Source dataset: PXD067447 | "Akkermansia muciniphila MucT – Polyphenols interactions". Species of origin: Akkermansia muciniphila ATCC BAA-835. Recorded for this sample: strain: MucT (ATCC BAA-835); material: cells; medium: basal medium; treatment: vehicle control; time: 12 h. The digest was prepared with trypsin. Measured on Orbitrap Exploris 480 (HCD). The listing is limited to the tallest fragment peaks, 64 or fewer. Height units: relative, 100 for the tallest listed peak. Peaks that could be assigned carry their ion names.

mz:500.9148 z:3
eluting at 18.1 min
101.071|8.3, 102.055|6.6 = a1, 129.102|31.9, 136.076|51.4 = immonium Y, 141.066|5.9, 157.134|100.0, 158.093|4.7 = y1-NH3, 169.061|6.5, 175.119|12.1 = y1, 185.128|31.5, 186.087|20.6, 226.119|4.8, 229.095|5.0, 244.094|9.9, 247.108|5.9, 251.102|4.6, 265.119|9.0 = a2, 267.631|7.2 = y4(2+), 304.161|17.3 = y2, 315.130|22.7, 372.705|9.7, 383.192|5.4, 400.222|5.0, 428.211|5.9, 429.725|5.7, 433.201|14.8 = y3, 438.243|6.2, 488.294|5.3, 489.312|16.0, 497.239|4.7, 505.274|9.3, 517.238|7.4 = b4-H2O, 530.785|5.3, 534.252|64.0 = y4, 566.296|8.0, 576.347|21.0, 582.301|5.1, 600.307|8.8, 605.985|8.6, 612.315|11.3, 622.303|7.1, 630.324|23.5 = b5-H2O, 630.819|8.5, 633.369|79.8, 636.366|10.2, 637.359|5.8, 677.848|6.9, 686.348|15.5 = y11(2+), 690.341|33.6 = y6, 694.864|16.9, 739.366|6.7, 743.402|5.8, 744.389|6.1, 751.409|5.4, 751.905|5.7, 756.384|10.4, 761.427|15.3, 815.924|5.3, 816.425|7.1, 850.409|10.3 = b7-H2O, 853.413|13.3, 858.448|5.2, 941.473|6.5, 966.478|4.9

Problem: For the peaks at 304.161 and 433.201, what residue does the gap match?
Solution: The gap comes to 129.040. The residue that fits is glutamate (E), residue mass 129.043.

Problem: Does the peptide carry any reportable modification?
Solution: Modifications to report: none.

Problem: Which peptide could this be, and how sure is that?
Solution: EYNKIYGVTEER - 99%
Probably co-isolated: ALANEIKEAANNQGSSVRK [z=4] - b2 185.13, y4 489.31, y5 576.35, y6 633.37, y7 761.43